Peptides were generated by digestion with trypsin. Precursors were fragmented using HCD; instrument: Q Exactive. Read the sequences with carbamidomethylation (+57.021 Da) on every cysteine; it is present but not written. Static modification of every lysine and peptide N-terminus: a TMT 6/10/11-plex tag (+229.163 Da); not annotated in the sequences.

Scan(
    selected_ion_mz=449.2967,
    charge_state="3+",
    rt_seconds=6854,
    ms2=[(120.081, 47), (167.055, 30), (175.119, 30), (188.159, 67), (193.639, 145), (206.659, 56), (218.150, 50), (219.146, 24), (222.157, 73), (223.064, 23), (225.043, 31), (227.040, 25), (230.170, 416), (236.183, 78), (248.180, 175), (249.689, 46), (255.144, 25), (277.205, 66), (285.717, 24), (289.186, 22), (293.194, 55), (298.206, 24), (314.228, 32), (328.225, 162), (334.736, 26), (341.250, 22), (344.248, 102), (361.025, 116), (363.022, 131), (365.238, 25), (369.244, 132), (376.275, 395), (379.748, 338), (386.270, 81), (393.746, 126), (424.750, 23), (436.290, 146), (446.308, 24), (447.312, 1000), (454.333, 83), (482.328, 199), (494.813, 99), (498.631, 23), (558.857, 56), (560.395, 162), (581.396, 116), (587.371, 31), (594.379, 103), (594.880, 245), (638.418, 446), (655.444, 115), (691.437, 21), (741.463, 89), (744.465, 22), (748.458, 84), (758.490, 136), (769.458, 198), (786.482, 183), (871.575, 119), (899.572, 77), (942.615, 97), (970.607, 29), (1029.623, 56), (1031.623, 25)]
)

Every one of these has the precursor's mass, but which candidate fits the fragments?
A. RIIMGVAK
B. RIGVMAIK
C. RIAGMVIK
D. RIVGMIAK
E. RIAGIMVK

D
Matched b and y fragment ions: 6 for A, 10 for B, 4 for C, 13 for D and 4 for E.

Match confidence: confident
Interpreted peaks: b1(2+) (193.639); whole tag (230.170); b4(2+) (328.225); y1 (376.275); b1 (386.270); b5(2+) (393.746); y2 (447.312); b2-NH3 (482.328); y3 (560.395); b3-NH3 (581.396); b4-NH3 (638.418); b4 (655.444); y4 (691.437); y5 (748.458); a5 (758.490); b5-NH3 (769.458); b5 (786.482); a6 (871.575); b6 (899.572); a7 (942.615); b7 (970.607)